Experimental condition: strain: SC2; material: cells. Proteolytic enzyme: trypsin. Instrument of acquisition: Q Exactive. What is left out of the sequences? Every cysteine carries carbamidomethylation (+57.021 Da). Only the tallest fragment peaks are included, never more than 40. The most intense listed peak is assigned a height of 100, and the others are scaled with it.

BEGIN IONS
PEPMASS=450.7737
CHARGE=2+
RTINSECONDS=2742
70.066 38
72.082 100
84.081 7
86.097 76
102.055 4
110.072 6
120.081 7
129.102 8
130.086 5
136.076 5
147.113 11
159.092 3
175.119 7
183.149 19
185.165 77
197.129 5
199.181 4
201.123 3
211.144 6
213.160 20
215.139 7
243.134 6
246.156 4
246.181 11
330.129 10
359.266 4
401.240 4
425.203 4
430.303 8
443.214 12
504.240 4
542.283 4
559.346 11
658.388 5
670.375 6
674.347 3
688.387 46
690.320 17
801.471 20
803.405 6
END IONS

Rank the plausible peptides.
VLEEALVK - 99%

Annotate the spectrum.
147.11 = y1 | 246.18 = y2 | 359.27 = y3 | 430.30 = y4 | 559.35 = y5 | 688.39 = y6 | 801.47 = y7 | 401.24 = y7^2 | 213.16 = b2 | 542.28 = b5 | 129.10 = y1-H2O | 130.09 = y1-NH3 | 670.38 = y6-H2O | 185.17 = a2 | 215.14 = internal-LE-CO | 243.13 = internal-LE | 330.13 = internal-EEA | 443.21 = internal-LEEA | 72.08 = imm(V) | 84.08 = imm(K-NH3) | 86.10 = imm(L/I) | 102.06 = imm(E)

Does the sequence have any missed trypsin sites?
Missed sites: 0.

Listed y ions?
y1, y2, y3, y4, y5, y6 and y7.